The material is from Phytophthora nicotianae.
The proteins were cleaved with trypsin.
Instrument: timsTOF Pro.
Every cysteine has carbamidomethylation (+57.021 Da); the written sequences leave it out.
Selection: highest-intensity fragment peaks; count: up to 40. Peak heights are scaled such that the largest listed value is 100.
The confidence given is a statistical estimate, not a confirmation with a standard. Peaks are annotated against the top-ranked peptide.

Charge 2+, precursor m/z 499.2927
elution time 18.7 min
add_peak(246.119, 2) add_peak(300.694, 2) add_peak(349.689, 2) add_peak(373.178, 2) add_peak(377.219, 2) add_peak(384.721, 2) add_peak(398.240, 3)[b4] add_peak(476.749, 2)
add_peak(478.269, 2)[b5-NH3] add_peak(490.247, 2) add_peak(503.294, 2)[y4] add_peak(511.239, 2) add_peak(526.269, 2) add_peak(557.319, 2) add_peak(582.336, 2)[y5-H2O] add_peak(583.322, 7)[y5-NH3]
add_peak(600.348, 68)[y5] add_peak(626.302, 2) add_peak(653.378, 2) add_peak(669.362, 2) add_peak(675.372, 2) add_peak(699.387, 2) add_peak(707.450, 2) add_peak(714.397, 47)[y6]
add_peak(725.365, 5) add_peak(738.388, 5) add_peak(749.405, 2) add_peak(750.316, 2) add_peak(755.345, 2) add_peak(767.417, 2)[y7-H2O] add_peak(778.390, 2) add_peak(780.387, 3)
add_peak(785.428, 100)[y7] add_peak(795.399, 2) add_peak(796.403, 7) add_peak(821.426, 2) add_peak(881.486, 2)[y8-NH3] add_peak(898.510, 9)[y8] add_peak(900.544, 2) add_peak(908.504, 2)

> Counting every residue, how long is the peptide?
It contains 9 residues.

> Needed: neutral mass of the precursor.
Using (m/z − 1.00728) × 2, the mass is 996.571 Da.

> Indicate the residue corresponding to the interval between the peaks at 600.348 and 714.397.
A residue mass of 114.043, that of asparagine (N), matches the observed gap of 114.049.

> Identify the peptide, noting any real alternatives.
VLANPLQSR
Confidence in the match: confident, 99%

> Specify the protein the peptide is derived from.
1,3-beta-glucan synthase (L914_12187, W2N2I9), residues 1189 to 1197; the same sequence is also encoded elsewhere (other genes: 2).

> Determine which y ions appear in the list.
y4, y5, y6, y7 and y8.

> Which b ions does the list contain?
b4.